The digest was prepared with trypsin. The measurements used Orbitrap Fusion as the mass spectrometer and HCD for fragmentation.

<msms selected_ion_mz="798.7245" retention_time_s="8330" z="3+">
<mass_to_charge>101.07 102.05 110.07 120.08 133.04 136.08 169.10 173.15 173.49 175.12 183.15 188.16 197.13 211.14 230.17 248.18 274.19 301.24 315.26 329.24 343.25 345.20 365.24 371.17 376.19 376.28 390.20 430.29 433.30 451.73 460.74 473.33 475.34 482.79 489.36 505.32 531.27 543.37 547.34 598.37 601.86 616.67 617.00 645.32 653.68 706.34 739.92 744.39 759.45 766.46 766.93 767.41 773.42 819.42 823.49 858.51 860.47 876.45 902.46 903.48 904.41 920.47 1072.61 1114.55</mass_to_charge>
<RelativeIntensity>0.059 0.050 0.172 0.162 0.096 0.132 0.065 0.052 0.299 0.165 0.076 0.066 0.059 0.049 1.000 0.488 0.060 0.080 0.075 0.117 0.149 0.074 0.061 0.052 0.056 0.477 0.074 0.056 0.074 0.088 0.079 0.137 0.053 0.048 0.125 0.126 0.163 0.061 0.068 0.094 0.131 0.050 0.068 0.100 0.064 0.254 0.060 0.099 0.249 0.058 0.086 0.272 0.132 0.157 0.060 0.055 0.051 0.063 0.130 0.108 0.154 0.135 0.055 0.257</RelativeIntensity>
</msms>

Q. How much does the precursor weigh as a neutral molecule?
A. By the relation M = (m/z − 1.00728) × 3, M is 2393.152 Da.

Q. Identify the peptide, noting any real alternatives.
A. [TMT6plex]-C[Carbamidomethyl]STQLTLSC[Carbamidomethyl]PLC[Carbamidomethyl]VNPVC[Carbamidomethyl]R
Estimated confidence: very strong, 99%

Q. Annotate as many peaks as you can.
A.
101.07	Imm-Q
133.04	Imm-C(cam)
175.12	y1
230.17	whole tag
371.17	internal C[Carbamidomethyl]PL
390.20	b1
531.27	y4
645.32	y5
706.34	b4
744.39	y6
819.42	b5
902.46	b6-H2O
904.41	y7
920.47	b6
1114.55	y9

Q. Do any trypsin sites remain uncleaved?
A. No missed cleavages.

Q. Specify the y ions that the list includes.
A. y1, y4, y5, y6, y7 and y9.